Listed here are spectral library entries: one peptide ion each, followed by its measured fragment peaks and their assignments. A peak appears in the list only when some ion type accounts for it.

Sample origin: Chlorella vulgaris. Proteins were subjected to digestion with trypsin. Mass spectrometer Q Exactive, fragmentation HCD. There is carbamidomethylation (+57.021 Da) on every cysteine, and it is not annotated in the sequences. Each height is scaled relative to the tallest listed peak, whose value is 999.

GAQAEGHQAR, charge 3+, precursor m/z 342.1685
101.071 374 a2
102.055 361 immonium E
110.072 165 immonium H
112.087 84 immonium R-NH3
129.066 173 b2
158.093 999 y1-NH3
173.092 300 int AE-CO
175.119 351 y1
183.077 55 int AE-H2O
187.072 121 int EG
201.087 243 int AE
284.652 271 y5(2+)
340.167 307 y6-H2O(2+)
349.172 238 y6(2+)
376.177 54 y7-NH3(2+)
384.691 638 y7(2+)
511.274 101 y4
551.271 118 y5-NH3
568.295 614 y5
679.330 57 y6-H2O
697.339 381 y6
768.376 119 y7
Chance of being right: 0.99

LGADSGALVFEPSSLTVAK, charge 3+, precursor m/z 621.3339
102.055 177 immonium E
120.081 999 immonium F
129.102 44 y1-H2O
130.086 36 y1-NH3
147.113 60 y1
157.097 51 int PS-CO
171.113 44 b2
185.092 50 int PS
201.123 27 y2-NH3
216.098 56 int SGA
218.150 89 y2
219.149 57 int VF-CO
242.150 36 b3
247.144 40 int VF
249.123 101 int FE-CO
254.113 64 int PSS-H2O
272.124 39 int PSS
277.118 168 int FE
317.218 62 y3
329.181 69 a4
331.124 63 int GADS
357.176 59 b4
385.206 36 int PSSL
401.736 250 y8(2+)
418.265 115 y4
444.208 46 b5
486.255 55 int PSSLT
501.230 28 b6
531.350 36 y5
544.273 56 a7
554.255 99 b7-H2O
572.266 197 b7
585.325 49 int PSSLTV
618.382 87 y6
657.358 60 a8
667.338 79 b8-H2O
685.351 203 b8
705.413 161 y7
766.406 43 b9-H2O
784.424 123 b9
802.466 610 y8
1078.576 110 y10
Chance of being right: 0.99